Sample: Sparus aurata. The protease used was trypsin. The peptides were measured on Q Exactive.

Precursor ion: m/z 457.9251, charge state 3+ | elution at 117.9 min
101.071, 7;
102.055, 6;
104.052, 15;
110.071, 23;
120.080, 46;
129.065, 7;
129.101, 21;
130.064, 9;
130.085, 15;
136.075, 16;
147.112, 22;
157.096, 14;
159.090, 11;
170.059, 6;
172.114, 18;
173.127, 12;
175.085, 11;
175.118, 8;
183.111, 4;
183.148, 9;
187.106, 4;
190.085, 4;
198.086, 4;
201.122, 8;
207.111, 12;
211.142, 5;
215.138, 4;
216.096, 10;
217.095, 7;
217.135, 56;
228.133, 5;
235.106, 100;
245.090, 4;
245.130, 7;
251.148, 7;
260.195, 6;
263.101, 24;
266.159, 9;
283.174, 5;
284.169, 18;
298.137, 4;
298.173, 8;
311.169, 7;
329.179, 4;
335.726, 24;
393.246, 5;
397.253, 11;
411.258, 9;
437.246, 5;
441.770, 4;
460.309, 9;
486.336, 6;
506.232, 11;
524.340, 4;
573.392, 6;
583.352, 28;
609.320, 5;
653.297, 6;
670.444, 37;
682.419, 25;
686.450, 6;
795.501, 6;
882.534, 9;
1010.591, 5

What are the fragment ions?
mz,ion
101.071,GA-CO internal
110.071,imm H
120.080,imm F
129.065,GA internal
129.101,y1-H2O
130.085,y1-NH3
147.112,y1
157.096,VG internal
173.127,SL-CO internal
183.111,SL-H2O internal
187.106,VS internal
198.086,GAS-H2O internal
201.122,SL internal
216.096,GAS internal
228.133,VGA internal
235.106,a2
245.090,b2-H2O
251.148,LH internal
263.101,b2
266.159,y2-H2O
283.174,y5-H2O 2+
284.169,y2
329.179,GASL internal
397.253,y3
437.246,SVLH internal
441.770,y8 2+
583.352,y5
682.419,y6
795.501,y7
882.534,y8
1010.591,y10

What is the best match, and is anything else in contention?
DFVGASLVSVLHK
How sure: 0.99

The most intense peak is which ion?
Assignment for m/z 235.106: a2, i.e. the first 2 residues (DF), charge 1+, minus CO.